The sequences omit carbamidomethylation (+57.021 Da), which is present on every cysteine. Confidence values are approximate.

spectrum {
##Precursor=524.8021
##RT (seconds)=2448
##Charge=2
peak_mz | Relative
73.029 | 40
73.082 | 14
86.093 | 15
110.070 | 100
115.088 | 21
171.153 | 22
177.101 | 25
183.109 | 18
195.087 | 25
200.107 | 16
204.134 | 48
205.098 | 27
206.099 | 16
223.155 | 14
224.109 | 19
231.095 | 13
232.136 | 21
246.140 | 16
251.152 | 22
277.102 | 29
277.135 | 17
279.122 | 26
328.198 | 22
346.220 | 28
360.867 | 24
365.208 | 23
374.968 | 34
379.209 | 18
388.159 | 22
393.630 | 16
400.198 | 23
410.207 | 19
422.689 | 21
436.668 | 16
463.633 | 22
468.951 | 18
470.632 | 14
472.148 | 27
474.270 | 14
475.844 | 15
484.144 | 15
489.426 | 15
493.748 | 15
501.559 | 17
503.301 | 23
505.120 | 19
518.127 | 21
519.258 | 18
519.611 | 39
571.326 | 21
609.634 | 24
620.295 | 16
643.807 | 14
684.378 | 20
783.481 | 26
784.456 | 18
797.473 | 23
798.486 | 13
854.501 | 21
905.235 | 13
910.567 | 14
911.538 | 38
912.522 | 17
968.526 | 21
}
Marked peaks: y4 = 474.270, y5 = 571.326, y7 = 783.481, y8 = 854.501, y9 = 911.538, b2 = 195.087, b4 = 379.209, immonium H = 110.070
Sequences that fit:
1) HGAIVPDLAR (very high, 99%)
Elemental formula: C46H77N15O13
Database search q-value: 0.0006
Protein match: RNA-binding protein with multiple splicing (L484_017891, W9SPG0)

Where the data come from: This sample is of Morus alba origin. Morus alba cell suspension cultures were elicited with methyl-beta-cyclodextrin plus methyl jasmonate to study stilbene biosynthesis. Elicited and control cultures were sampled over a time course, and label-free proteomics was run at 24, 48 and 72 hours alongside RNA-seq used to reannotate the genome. The sample: material: suspension culture cells; extract: total protein, phenol extraction, tryptic digest. Proteins were subjected to digestion with trypsin. Peptides were fragmented with CID and the spectra were recorded on 6550 iFunnel Q-TOF LC/MS.